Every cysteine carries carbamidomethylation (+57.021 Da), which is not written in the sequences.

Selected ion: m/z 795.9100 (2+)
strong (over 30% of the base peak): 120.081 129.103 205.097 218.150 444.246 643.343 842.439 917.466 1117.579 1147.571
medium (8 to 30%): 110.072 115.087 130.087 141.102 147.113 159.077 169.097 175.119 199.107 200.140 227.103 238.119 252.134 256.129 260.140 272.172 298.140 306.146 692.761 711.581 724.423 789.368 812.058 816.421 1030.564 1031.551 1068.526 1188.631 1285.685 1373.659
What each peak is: y1 = 147.113, y2 = 218.150, y4 = 444.246, y7 = 816.421, y8 = 917.466, y9 = 1030.564, y10 = 1117.579, y11 = 1188.631, y12 = 1285.685, y12 2+ = 643.343, b2 = 205.097, b3 = 306.146, b11 = 1147.571, b13 = 1373.659, y1-H2O = 129.103, y1-NH3 = 130.087, y2-H2O = 200.140, internal-PA-CO = 141.102, internal-GT = 159.077, internal-PA = 169.097, internal-TP = 199.107, internal-PE = 227.103, internal-GTP-H2O = 238.119, internal-GTP = 256.129, internal-PEA = 298.140, F immonium = 120.081
Top hit: FGTPASLTTRDPEAK
Confidence in the match: 99%
Chemical formula: C69H111N19O24
Measured neutral mass: 1589.805 Da
Residues whose order the peaks leave open: F1-G2, T9-D11, P12-E13

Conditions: The sample under study is from Homo sapiens. Conditions of this sample: material: peripheral blood mononuclear cells; treatment: untreated control; extract: nuclear proteins; method: Q Exactive LC-MS/MS. The sample was digested using trypsin. MS/MS fragmentation: HCD.